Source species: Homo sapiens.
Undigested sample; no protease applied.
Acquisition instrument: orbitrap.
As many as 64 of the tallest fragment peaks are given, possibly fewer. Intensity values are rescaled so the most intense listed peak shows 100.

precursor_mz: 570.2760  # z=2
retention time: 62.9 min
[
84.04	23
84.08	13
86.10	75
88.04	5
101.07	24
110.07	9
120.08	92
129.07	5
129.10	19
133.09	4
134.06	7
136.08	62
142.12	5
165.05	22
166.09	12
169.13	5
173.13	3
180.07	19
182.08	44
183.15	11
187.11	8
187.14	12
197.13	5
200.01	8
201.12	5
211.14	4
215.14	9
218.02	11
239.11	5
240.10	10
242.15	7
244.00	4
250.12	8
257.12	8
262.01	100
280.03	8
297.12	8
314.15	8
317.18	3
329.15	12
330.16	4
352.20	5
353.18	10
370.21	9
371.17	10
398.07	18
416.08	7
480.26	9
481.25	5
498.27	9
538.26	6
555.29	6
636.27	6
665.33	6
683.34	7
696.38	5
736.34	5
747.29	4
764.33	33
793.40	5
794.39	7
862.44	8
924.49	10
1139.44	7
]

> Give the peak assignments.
{"84.04": "imm(Q-NH3)", "86.10": "imm(L/I)", "101.07": "a1", "120.08": "imm(F)", "136.08": "imm(Y)", "182.08": "y1", "239.11": "b2-H2O", "240.10": "b2-NH3", "242.15": "int QL", "257.12": "b2", "314.15": "int QGQ", "329.15": "y2", "352.20": "b3-H2O", "353.18": "b3-NH3", "370.21": "b3", "480.26": "b4-H2O", "481.25": "b4-NH3", "498.27": "b4", "538.26": "b5-NH3", "555.29": "b5", "665.33": "b6-H2O", "683.34": "b6", "793.40": "b7-H2O", "794.39": "b7-NH3"}

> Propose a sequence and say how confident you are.
QQLQGQQFY (prob. 99%)

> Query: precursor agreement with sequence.
Calculated m/z 570.2776 implies an error of -2.9 ppm.

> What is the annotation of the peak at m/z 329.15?
m/z 329.15 = y2; the last 2 residues (FY), charge 1+.

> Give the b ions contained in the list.
b2, b3, b4, b5 and b6.